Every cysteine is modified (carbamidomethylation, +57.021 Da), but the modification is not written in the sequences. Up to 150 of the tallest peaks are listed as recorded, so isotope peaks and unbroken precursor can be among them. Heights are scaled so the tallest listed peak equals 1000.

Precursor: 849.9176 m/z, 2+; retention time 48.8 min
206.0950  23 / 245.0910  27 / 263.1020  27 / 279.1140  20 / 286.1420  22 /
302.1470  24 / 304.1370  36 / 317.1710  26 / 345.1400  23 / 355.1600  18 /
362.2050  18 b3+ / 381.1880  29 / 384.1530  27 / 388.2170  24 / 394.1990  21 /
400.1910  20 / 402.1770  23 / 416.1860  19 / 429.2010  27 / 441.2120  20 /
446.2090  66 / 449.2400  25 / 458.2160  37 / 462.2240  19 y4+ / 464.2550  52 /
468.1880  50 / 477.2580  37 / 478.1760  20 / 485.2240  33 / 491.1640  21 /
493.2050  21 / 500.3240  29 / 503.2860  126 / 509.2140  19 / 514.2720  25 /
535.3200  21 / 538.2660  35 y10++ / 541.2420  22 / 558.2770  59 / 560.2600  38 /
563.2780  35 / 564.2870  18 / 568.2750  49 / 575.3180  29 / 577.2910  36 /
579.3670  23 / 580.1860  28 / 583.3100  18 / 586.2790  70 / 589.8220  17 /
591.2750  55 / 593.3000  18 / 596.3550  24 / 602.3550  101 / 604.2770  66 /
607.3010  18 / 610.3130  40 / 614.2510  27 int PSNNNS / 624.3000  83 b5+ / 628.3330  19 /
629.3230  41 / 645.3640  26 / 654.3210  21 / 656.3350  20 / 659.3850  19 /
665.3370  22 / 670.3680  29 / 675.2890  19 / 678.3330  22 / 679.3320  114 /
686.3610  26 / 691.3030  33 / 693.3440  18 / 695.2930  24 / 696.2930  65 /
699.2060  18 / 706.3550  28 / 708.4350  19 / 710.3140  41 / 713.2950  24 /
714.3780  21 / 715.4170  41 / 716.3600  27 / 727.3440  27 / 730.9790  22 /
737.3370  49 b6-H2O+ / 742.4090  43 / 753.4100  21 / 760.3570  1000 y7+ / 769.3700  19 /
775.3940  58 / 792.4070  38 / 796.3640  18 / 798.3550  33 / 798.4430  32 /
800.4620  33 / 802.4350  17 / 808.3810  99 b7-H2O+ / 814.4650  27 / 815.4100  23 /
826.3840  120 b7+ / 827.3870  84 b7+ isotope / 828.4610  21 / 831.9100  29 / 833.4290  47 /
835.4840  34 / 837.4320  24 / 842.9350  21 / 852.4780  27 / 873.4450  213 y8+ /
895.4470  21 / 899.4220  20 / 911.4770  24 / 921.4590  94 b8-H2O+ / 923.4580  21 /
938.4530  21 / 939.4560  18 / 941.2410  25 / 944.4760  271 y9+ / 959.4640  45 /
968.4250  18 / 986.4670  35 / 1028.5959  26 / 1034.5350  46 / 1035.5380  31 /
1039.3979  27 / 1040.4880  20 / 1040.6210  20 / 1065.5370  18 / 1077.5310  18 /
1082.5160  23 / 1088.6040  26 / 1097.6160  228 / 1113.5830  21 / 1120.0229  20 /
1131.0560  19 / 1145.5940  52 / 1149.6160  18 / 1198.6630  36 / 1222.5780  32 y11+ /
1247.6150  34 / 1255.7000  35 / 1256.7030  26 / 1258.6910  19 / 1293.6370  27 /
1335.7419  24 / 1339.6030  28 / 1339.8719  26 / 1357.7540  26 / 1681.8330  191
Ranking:
- FTIDFMALPSNNNSK (90%)
Calculated monoisotopic mass: 1697.8083 Da
Mass error: +7.3 ppm
Share of listed intensity explained: 32%
Bond coverage: 7 of 14
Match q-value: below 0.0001
Protein match: Alpha-2-macroglobulin domain protein (Fjoh_0415, A5FMW7)
Residues: 772-786
Species: Flavobacterium johnsoniae
Residues the ladder does not order: F1-I3, P9-N11, N12-K15

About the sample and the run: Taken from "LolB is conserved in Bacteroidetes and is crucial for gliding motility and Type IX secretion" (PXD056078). The sample originates from Flavobacterium johnsoniae. Protease: trypsin. Instrument = timsTOF Pro.